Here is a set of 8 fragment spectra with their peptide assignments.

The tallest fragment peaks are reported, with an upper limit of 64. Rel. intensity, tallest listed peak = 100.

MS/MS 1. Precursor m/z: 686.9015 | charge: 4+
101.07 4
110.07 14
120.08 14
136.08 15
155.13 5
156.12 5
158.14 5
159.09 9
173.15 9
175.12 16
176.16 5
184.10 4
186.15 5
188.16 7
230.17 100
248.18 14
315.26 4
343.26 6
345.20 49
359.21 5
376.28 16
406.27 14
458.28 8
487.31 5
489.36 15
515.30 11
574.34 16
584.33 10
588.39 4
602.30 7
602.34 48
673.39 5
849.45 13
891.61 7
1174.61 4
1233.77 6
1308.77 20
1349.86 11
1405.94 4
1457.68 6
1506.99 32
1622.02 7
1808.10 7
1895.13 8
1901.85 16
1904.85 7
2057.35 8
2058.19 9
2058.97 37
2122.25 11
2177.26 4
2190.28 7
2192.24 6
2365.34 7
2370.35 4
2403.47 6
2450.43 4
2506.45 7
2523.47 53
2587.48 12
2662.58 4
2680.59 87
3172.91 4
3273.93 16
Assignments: 376.28 -> y1 | 489.36 -> y2 | 1405.94 -> y6 | 1506.99 -> y7 | 1622.02 -> y8 | 1808.10 -> y9 | 1895.13 -> y10 | 2122.25 -> y13 | 673.39 -> b5-CH4SO | 1174.61 -> b9-CH4SO | 2192.24 -> b14-CH4SO | 120.08 -> F immonium | 159.09 -> W immonium | 230.17 -> whole tag
Hits:
#1 (+229.16)-M(+15.99)FVGGLSWDTSK(+229.16)K(+229.16)DLK(+229.16), probable, 90%

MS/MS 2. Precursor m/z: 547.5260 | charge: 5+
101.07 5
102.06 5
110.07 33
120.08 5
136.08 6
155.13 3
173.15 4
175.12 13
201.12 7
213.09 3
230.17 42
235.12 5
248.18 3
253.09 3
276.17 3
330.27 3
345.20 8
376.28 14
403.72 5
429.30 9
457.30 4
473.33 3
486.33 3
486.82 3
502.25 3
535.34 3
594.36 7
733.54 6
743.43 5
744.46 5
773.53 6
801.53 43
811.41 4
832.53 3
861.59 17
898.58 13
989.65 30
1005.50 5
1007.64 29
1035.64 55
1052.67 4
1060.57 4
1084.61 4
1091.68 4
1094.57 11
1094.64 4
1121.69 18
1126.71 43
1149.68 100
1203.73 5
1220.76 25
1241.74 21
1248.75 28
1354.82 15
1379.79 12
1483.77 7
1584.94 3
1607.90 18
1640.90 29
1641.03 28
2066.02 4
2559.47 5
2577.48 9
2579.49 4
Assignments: 376.28 -> y1 | 733.54 -> y2 | 861.59 -> y3 | 989.65 -> y4 | 1126.71 -> y5 | 1241.74 -> y6 | 1354.82 -> y7 | 743.43 -> y8(2+) | 1584.94 -> y9 | 345.20 -> b1 | 801.53 -> b3 | 898.58 -> b4 | 1035.64 -> b5 | 1149.68 -> b6 | 1248.75 -> b7 | 1379.79 -> b8 | 1607.90 -> b10 | 486.82 -> y4-NH3(2+) | 773.53 -> a3 | 1007.64 -> a5 | 1121.69 -> a6 | 1220.76 -> a7 | 235.12 -> int(PH) | 253.09 -> int(DH) | 486.33 -> int(QK(+229.16)) | 101.07 -> Q immonium | 110.07 -> H immonium | 230.17 -> whole tag
Hits:
#1 (+229.16)-DVK(+229.16)PHNVMIDHQQK(+229.16)K(+229.16), confident, 99%

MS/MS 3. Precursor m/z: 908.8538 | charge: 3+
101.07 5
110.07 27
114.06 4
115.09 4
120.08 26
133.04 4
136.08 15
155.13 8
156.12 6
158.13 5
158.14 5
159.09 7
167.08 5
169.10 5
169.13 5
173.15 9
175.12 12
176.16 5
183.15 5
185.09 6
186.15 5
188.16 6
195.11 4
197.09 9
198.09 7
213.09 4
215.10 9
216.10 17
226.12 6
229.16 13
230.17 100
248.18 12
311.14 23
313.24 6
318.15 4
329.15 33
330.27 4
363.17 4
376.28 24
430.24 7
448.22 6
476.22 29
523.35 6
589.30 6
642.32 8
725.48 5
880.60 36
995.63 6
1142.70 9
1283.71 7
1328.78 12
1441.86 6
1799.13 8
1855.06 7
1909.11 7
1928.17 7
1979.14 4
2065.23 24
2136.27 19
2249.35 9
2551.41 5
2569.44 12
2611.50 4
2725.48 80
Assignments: 376.28 -> y1 | 523.35 -> y2 | 880.60 -> y3 | 995.63 -> y4 | 1142.70 -> y5 | 1328.78 -> y6 | 1441.86 -> y7 | 1799.13 -> y8 | 1928.17 -> y9 | 2065.23 -> y10 | 2136.27 -> y11 | 2249.35 -> y12 | 2611.50 -> y15 | 114.06 -> b1 | 215.10 -> b2 | 329.15 -> b3 | 476.22 -> b4 | 589.30 -> b5 | 1283.71 -> b9 | 197.09 -> b2-H2O | 311.14 -> b3-H2O | 642.32 -> b6-H2O | 448.22 -> a4 | 198.09 -> int(TN-H2O) | 216.10 -> int(TN) | 363.17 -> int(TNF) | 110.07 -> H immonium | 120.08 -> F immonium | 159.09 -> W immonium | 230.17 -> whole tag
Hits:
#1 (+42.01)-ATNFLAHEK(+229.16)IWFDK(+229.16)FK(+229.16), confident, 99%

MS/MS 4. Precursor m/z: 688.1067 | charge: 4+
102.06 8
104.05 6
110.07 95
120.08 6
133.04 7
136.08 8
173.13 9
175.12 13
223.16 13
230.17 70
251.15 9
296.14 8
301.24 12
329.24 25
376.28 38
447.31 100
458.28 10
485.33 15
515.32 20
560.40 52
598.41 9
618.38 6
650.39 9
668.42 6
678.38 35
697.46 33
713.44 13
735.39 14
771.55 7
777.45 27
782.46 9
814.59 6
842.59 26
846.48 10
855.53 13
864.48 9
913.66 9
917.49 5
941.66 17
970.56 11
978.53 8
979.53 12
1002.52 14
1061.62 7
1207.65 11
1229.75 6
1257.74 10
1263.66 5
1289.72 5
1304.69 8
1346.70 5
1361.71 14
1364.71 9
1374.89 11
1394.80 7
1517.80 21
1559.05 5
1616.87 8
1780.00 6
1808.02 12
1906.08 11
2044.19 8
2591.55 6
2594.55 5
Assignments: 175.12 -> y1 | 1304.69 -> y10 | 1361.71 -> y11 | 1517.80 -> y13 | 1616.87 -> y14 | 485.33 -> b3 | 598.41 -> b4 | 713.44 -> b5 | 1002.52 -> b7 | 102.06 -> E immonium | 104.05 -> M immonium | 133.04 -> C(cam) immonium | 230.17 -> whole tag
Hits:
#1 (+229.16)-ALALDC(+57.02)EMVGVGPK(+229.16)GEESMAAR, probable, 90%

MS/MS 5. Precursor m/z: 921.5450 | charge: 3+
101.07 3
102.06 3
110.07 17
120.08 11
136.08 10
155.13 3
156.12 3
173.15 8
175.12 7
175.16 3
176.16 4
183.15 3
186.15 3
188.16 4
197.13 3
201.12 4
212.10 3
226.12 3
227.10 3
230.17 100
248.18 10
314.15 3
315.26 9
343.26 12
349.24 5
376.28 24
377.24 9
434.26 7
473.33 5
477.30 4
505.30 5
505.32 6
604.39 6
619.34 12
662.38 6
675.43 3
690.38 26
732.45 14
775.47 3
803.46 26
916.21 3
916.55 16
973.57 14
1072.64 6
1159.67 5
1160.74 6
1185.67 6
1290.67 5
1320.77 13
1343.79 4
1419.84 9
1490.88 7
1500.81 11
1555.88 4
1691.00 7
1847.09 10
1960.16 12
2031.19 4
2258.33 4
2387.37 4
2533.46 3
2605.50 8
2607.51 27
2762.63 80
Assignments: 376.28 -> y1 | 505.32 -> y2 | 604.39 -> y3 | 675.43 -> y4 | 732.45 -> y5 | 1160.74 -> y7 | 1320.77 -> y8 | 1419.84 -> y9 | 1490.88 -> y10 | 1691.00 -> y12 | 1847.09 -> y14 | 377.24 -> b1 | 434.26 -> b2 | 505.30 -> b3 | 619.34 -> b4 | 690.38 -> b5 | 803.46 -> b6 | 916.55 -> b7 | 973.57 -> b8 | 1072.64 -> b9 | 1159.67 -> b10 | 1343.79 -> b12 | 1960.16 -> b15 | 2031.19 -> b16 | 2258.33 -> b19 | 2387.37 -> b20 | 1185.67 -> b20-NH3(2+) | 349.24 -> a1 | 477.30 -> a3 | 662.38 -> a5 | 775.47 -> a6 | 2762.63 -> precursor | 201.12 -> int(SL) | 314.15 -> int(GANA) | 102.06 -> E immonium | 120.08 -> F immonium | 230.17 -> whole tag
Hits:
#1 (+229.16)-FGANAILGVSLAVC(+57.02)K(+229.16)AGAVEK(+229.16), confident, 99%

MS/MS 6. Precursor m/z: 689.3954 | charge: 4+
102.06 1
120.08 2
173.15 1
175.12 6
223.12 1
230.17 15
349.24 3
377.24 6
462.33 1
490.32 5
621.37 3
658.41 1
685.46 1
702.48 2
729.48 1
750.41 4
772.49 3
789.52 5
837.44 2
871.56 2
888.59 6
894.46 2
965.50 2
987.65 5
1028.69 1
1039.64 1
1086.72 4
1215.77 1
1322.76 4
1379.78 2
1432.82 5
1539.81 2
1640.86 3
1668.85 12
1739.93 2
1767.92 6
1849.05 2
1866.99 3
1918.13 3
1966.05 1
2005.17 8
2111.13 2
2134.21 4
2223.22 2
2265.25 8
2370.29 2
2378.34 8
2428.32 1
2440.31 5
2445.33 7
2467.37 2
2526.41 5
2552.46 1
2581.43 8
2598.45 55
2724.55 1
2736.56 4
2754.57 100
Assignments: 175.12 -> y1 | 702.48 -> y4 | 789.52 -> y5 | 888.59 -> y6 | 987.65 -> y7 | 1086.72 -> y8 | 1215.77 -> y9 | 1432.82 -> y11 | 1918.13 -> y14 | 2005.17 -> y15 | 2134.21 -> y16 | 2265.25 -> y17 | 2378.34 -> y18 | 377.24 -> b1 | 490.32 -> b2 | 621.37 -> b3 | 750.41 -> b4 | 837.44 -> b5 | 894.46 -> b6 | 965.50 -> b7 | 1322.76 -> b8 | 1379.78 -> b9 | 1539.81 -> b10 | 1668.85 -> b11 | 1767.92 -> b12 | 1866.99 -> b13 | 1966.05 -> b14 | 2467.37 -> b17 | 685.46 -> y4-NH3 | 772.49 -> y5-NH3 | 871.56 -> y6-NH3 | 349.24 -> a1 | 462.33 -> a2 | 1640.86 -> a11 | 1739.93 -> a12 | 2754.57 -> precursor | 102.06 -> E immonium | 120.08 -> F immonium | 230.17 -> whole tag
Hits:
#1 (+229.16)-FIMESGAK(+229.16)GC(+57.02)EVVVSGK(+229.16)LR, confident, 99%

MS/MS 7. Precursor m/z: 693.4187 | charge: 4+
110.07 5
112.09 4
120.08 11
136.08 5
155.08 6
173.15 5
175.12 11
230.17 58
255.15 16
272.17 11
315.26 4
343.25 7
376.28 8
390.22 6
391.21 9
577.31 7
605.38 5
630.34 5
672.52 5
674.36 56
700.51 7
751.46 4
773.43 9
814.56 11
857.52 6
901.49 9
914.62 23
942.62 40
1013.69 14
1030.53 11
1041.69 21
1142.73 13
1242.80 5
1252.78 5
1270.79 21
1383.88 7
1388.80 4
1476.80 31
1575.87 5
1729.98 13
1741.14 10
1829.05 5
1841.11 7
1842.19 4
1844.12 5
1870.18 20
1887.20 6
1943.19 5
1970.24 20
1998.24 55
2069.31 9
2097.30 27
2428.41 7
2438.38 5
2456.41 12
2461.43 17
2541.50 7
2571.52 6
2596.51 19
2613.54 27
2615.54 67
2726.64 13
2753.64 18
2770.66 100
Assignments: 175.12 -> y1 | 272.17 -> y2 | 577.31 -> y5 | 674.36 -> y6 | 773.43 -> y7 | 901.49 -> y8 | 1030.53 -> y9 | 1729.98 -> y13 | 1829.05 -> y14 | 2428.41 -> y17 | 343.25 -> b1 | 700.51 -> b2 | 814.56 -> b3 | 942.62 -> b4 | 1041.69 -> b5 | 1142.73 -> b6 | 1270.79 -> b7 | 1383.88 -> b8 | 1741.14 -> b9 | 1870.18 -> b10 | 1998.24 -> b11 | 2097.30 -> b12 | 255.15 -> y2-NH3 | 1252.78 -> b7-H2O | 315.26 -> a1 | 672.52 -> a2 | 914.62 -> a4 | 1013.69 -> a5 | 1242.80 -> a7 | 1842.19 -> a10 | 1970.24 -> a11 | 2069.31 -> a12 | 2770.66 -> precursor | 155.08 -> int(PG) | 112.09 -> R-NH3 immonium | 120.08 -> F immonium | 230.17 -> whole tag
Hits:
#1 (+229.16)-LK(+229.16)NQVTQLK(+229.16)EQVPGFTPR, confident, 99%

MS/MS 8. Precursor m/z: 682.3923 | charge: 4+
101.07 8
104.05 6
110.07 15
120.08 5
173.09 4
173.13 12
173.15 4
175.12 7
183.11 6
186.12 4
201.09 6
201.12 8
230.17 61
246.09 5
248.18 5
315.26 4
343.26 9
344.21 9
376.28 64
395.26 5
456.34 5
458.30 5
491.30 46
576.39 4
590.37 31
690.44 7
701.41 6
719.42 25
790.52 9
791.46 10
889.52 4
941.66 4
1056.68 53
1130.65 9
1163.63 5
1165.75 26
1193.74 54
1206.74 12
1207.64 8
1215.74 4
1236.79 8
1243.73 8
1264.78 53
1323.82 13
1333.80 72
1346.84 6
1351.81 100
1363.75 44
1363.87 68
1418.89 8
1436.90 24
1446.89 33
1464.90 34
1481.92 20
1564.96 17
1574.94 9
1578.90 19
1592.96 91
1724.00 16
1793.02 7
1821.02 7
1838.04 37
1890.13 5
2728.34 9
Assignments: 376.28 -> y1 | 491.30 -> y2 | 590.37 -> y3 | 719.42 -> y4 | 889.52 -> y6 | 343.26 -> b1 | 456.34 -> b2 | 941.66 -> b5 | 1056.68 -> b6 | 1193.74 -> b7 | 1264.78 -> b8 | 1351.81 -> b9 | 1464.90 -> b10 | 1592.96 -> b11 | 1724.00 -> b12 | 1838.04 -> b13 | 701.41 -> y4-H2O | 1333.80 -> b9-H2O | 1446.89 -> b10-H2O | 1574.94 -> b11-H2O | 1821.02 -> b13-NH3 | 315.26 -> a1 | 1165.75 -> a7 | 1236.79 -> a8 | 1323.82 -> a9 | 1436.90 -> a10 | 1564.96 -> a11 | 173.09 -> int(AE-CO) | 173.13 -> int(SI-CO) | 183.11 -> int(SI-H2O) | 201.09 -> int(AE) | 201.12 -> int(SI) | 246.09 -> int(MN) | 101.07 -> Q immonium | 104.05 -> M immonium | 110.07 -> H immonium | 230.17 -> whole tag
Hits:
#1 (+229.16)-IIGAK(+229.16)DHASIQMNVAEVDK(+229.16), confident, 99%

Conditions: Taxon: Homo sapiens. The sample was digested using trypsin. The instrument used was Q Exactive HF-X. Fragments with a clear isotope pattern were recalculated as singly charged ions.